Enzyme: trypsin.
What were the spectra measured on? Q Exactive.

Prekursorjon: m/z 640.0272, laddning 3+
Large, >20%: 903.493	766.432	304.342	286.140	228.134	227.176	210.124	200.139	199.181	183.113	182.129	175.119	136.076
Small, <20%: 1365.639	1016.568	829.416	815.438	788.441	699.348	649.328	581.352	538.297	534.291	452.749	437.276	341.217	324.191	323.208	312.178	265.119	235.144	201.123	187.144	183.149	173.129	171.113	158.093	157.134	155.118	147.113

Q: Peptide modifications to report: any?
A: The answer is no.

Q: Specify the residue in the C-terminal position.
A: That is arginine (R).

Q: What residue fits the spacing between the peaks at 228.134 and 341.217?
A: Gap 113.083: leucine or isoleucine (L/I), residue mass 113.084.

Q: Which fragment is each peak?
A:
175.119: y1
312.178: y2
581.352: y5
766.432: y7
903.493: y8
1016.568: y9
228.134: b2
341.217: b3
158.093: y1-17
210.124: b2-18
323.208: b3-18
324.191: b3-17
437.276: b4-17
200.139: a2
171.113: int(AV)
199.181: int(LL-28)
227.176: int(LL)
286.140: int(AVD)
136.076: imm(Y)

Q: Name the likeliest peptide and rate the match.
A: {"QVLLAVDYLHGQGIVHR": "99%"}

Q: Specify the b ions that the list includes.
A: b2 and b3.